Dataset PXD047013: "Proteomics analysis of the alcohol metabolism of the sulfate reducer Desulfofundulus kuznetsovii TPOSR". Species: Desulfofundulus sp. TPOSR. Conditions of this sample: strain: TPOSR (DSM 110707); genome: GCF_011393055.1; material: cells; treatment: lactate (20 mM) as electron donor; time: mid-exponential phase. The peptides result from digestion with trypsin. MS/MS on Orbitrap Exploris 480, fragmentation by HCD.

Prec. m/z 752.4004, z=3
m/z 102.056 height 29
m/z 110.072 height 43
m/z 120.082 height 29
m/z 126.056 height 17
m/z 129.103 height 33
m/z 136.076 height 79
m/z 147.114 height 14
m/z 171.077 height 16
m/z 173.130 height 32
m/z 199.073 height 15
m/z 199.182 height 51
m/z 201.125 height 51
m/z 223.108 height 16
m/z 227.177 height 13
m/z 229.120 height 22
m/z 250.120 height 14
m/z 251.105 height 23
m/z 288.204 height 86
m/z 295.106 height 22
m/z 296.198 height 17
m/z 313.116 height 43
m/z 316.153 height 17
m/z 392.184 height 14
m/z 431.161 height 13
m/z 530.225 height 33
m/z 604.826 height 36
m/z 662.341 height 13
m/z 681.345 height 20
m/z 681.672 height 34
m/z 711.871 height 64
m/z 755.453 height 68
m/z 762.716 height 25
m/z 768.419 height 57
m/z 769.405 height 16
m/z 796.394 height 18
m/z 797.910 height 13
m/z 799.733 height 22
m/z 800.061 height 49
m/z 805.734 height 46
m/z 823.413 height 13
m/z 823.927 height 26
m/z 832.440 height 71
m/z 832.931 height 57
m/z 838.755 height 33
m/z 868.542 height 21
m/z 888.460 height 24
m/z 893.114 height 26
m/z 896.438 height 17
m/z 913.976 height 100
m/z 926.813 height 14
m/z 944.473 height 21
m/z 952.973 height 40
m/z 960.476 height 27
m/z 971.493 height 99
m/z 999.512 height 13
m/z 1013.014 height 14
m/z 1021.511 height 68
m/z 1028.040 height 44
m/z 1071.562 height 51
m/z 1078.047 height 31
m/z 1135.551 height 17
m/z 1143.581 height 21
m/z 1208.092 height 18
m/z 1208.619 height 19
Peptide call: LSLDYQIVDAYKEASRDLR (99%)
Modified residues: none; Chemical formula: C99H159N27O33; Calculated monoisotopic mass: 2254.1594 Da; Explained intensity: 44%; Backbone bonds with an ion: 10 of 18; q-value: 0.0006; Protein: Methyl-accepting chemotaxis protein (SAMN02745219_01764, A0A1M6GK84); Residues: 48-66; Stretches of unproven order: A10-D17, L18-R19
Peak annotations: 102.056 is imm E | 136.076 is imm Y | 173.130 is a2 | 201.125 is b2 | 229.120 is internal-LD | 288.204 is y2 | 296.198 is b3-H2O | 316.153 is internal-SLD | 392.184 is internal-LDY | 604.826 is y10++ | 662.341 is y11++ | 711.871 is y12++ | 768.419 is y13++ | 796.394 is b14-H2O++ | 823.927 is y14-NH3++ | 832.440 is y14++ | 913.976 is y15++ | 971.493 is y16++ | 1028.040 is y17++ | 1071.562 is y18++